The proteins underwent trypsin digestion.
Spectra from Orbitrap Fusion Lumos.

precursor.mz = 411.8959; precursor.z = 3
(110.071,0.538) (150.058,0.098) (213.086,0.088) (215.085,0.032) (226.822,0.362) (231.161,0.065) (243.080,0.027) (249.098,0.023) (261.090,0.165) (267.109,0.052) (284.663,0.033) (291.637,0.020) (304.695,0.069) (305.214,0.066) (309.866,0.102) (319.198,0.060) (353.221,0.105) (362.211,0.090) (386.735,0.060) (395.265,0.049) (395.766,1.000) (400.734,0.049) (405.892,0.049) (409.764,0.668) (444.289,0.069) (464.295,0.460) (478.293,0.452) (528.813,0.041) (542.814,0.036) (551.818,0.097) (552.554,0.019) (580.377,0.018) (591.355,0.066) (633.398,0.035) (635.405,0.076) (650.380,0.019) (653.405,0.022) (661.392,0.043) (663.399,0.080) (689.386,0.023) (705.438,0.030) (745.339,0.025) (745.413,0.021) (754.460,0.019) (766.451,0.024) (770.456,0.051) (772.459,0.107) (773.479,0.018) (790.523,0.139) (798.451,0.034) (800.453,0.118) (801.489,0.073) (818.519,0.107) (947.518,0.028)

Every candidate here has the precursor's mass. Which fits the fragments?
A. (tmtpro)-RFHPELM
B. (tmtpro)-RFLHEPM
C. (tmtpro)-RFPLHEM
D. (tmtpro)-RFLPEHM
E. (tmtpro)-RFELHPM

C
Count the b and y ions that match: 4 for A, 4 for B, 9 for C, 6 for D and 4 for E.

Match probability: 98%
Peak annotations:
mz,ion
110.071,H immonium
150.058,y1
231.161,b1++
249.098,internal HE-H2O
261.090,y2-H2O
267.109,internal HE
304.695,b2++
305.214,whole tag
353.221,b3++
405.892,parent-H2O+++
409.764,b4++
478.293,b5++
542.814,b6++
591.355,b2-NH3
705.438,b3
790.523,a4
801.489,b4-NH3
818.519,b4